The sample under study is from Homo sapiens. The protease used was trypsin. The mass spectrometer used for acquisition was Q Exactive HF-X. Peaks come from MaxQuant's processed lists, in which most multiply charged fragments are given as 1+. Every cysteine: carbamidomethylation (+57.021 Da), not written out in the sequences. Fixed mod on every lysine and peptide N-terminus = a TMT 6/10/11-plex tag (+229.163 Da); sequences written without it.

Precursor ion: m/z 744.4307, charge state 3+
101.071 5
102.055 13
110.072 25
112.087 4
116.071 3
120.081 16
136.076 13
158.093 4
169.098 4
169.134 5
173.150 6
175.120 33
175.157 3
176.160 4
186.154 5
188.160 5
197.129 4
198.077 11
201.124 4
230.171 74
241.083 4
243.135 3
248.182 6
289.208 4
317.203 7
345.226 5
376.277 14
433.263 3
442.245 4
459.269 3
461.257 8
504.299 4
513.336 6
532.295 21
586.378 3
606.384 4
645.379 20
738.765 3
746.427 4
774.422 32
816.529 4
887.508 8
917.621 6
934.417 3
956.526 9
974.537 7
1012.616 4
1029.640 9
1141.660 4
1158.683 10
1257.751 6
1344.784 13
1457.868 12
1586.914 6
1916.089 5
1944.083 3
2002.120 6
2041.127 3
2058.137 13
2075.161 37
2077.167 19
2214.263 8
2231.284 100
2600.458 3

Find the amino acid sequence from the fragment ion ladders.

Taking the precursor at m/z 744.4307 with its charge of 3+, we get a neutral mass of 2230.270 Da.

Reading from the C-terminal end, the y series starts at water plus a proton (19.018):
y1 175.120: +156.102 = R
y3 345.226: +170.106 = a gap, perhaps A + V, or G + L/I
y4 459.269: +114.043 = N
y5 816.529: +357.260 = K(+229.16)
y7 1029.640: +213.111 = a gap, perhaps G + R, or N + V
y8 1158.683: +129.043 = E
y9 1257.751: +99.068 = V
y10 1344.784: +87.033 = S
y11 1457.868: +113.084 = L/I
y12 1586.914: +129.046 = E
Delta (MH+ - last y): 644.36 = residues left unassigned

b fragments, read from the N-terminus, starting with one proton (1.007):
b1 317.203: +316.196 = S with the terminal +229.16
b3 461.257: +144.054 = a gap, perhaps G + S
b4 532.295: +71.038 = A
b5 645.379: +113.084 = L/I
b6 774.422: +129.043 = E
b7 887.508: +113.086 = L/I
b8 974.537: +87.029 = S
b? 1944.083: +969.546 = residues left unassigned
From the final b ion to the full peptide (MH+, water subtracted): 269.18 = a gap, perhaps L/I + R

b 1944.083 plus y 345.226 differs from the neutral mass plus two protons by 57.02 = G
b 1944.083 plus y 175.120 differs from the neutral mass plus two protons by 113.08 = L/I

Sequence with mass gaps: S<144.054>ALELSVE<213.111>KNGLR. L stands for leucine or isoleucine, which have the same mass.

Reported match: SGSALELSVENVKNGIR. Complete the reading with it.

144.054: GS, 144.053 by calculation
213.111: NV, 213.111 by calculation
The peptide's calculated mass is 2230.269 Da.

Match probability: 99%
Annotation: immonium E (102.055) | immonium R-NH3 (112.087) | y1-NH3 (158.093) | y1 (175.120) | cleaved tag (230.171) | a1 (289.208) | b1 (317.203) | y3 (345.226) | a3 (433.263) | y4-NH3 (442.245) | y4 (459.269) | b3 (461.257) | a4 (504.299) | b4 (532.295) | b5 (645.379) | a6 (746.427) | b6 (774.422) | y5 (816.529) | b7 (887.508) | b8-H2O (956.526) | b8 (974.537) | y7-NH3 (1012.616) | y7 (1029.640) | y8-NH3 (1141.660) | y8 (1158.683) | y9 (1257.751) | y10 (1344.784) | y11 (1457.868) | y12 (1586.914) | a15 (1916.089) | b15 (1944.083) | parent (2231.284)